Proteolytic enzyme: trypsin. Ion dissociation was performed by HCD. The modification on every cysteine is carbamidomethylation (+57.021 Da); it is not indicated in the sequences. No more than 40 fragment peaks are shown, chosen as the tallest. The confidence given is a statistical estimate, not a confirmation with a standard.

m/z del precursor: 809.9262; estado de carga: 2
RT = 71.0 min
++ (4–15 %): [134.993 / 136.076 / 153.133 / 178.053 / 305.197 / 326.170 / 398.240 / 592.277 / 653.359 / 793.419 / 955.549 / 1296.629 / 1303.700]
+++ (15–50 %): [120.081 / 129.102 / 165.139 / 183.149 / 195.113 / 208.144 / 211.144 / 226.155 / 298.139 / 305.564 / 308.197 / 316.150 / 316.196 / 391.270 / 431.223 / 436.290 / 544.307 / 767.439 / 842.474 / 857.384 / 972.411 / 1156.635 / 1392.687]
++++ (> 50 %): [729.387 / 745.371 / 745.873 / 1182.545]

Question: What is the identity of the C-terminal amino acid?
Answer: It is lysine (K).

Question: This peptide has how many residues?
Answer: 14 amino acid residues.

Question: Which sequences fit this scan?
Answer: DSIFSNLIGQLDYK(+6)
Confidence: confident, 99%
Lower-ranked matches: nothing close

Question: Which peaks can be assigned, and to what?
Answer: y1 at 153.133; y2 at 316.196; y3 at 431.223; y4 at 544.307; y6 at 729.387; y7 at 842.474; y8 at 955.549; y10 at 1156.635; b3 at 316.150; b3-H2O at 298.139; internal-NLIG at 398.240; immonium F at 120.081; immonium Y at 136.076

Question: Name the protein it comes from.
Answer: Trifunctional enzyme subunit alpha, mitochondrial (Hadha, Q8BMS1), residues 423 to 436.

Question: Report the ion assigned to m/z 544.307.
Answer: Peak m/z 544.307 -> y4: the last 4 residues (LDYK), charge 1+.